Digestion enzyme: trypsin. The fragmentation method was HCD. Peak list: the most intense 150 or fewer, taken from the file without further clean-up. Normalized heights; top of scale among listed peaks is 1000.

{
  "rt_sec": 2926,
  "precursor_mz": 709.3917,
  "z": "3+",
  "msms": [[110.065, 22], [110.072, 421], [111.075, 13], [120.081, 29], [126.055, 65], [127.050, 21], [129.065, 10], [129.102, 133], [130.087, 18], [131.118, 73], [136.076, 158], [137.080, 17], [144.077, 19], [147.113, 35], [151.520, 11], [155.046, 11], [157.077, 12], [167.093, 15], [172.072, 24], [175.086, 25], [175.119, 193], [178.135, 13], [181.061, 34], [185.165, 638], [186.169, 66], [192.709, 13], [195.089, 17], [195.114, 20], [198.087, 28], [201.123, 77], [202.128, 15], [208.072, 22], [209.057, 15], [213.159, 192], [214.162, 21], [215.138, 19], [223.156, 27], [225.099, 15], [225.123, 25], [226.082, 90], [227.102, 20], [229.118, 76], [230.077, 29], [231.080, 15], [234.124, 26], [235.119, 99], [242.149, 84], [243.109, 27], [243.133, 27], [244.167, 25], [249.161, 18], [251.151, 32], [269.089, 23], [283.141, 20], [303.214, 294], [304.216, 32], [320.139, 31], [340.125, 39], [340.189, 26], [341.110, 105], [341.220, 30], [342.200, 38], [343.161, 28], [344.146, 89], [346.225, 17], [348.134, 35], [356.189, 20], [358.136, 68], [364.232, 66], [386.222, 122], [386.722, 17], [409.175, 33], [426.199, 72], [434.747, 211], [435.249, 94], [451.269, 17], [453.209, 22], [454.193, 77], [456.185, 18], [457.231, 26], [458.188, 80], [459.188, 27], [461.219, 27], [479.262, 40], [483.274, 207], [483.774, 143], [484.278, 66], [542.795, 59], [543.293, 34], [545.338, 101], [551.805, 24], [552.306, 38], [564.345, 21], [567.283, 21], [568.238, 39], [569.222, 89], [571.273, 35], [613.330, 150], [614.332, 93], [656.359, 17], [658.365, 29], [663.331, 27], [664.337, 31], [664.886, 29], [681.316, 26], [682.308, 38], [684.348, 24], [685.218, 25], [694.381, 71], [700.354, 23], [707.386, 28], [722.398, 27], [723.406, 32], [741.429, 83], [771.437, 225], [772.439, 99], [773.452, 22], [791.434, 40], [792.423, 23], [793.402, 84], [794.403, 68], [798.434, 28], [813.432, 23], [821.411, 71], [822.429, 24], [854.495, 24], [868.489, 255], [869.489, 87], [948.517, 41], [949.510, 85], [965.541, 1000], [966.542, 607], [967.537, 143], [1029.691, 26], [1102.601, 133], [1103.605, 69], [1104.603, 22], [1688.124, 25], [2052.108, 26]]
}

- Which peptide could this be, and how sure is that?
  VLQNDIDLLHPPPELEKR (prob. 99%)

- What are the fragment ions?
  110.072 is Imm-H | 111.075 is Imm-H isotope | 175.119 is y1 | 185.165 is a2 | 186.169 is a2 isotope | 195.114 is int(PP) | 201.123 is int(DI-CO) | 202.128 is int(DI-CO) isotope | 213.159 is b2 | 214.162 is b2 isotope | 215.138 is int(EL-CO) | 223.156 is int(LH-CO) | 225.123 is int(EL-H2O) | 227.102 is int(PE) | 229.118 is int(DI) | 230.077 is int(ND) | 235.119 is int(HP) | 242.149 is int(LQ) | 243.109 is int(QN) | 243.133 is int(EL) | 251.151 is int(LH) | 303.214 is y2 | 304.216 is y2 isotope | 340.189 is int(PEL) | 341.220 is b3 | 342.200 is int(IDL) | 343.161 is int(NDI) | 344.146 is int(DID) | 358.136 is int(QND) | 364.232 is int(LLH) | 386.222 is y6++ | 386.722 is y6++ isotope | 434.747 is y7++ | 435.249 is y7++ isotope | 457.231 is int(DIDL) | 458.188 is int(NDID) | 459.188 is int(NDID) isotope | 479.262 is int(DLLH) | 483.274 is y8++ | 483.774 is y8++ isotope | 484.278 is y8++ 2nd isotope | 542.795 is y9-H2O++ | 543.293 is y9-H2O++ isotope | 545.338 is y4 | 551.805 is y9++ | 663.331 is int(PPPELE) | 664.886 is y11++ | 694.381 is int(PPELEK) | 722.398 is y12++ | 771.437 is y6 | 772.439 is y6 isotope | 868.489 is y7 | 869.489 is y7 isotope | 948.517 is y8-NH3 | 965.541 is y8 | 966.542 is y8 isotope | 967.537 is y8 2nd isotope | 1102.601 is y9 | 1103.605 is y9 isotope | 1104.603 is y9 2nd isotope

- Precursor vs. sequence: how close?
  The calculated m/z equals 709.3917; accordingly, the error equals +0.1 ppm.

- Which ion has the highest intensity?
  m/z 965.541 is due to y8, that is, the last 8 residues (PPPELEKR), charge 1+.

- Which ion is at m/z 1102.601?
  What appears at m/z 1102.601 is y9, namely the last 9 residues (HPPPELEKR), charge 1+.

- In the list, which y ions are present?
  y1, y2, y4, y6, y7, y8, y9, y11 and y12.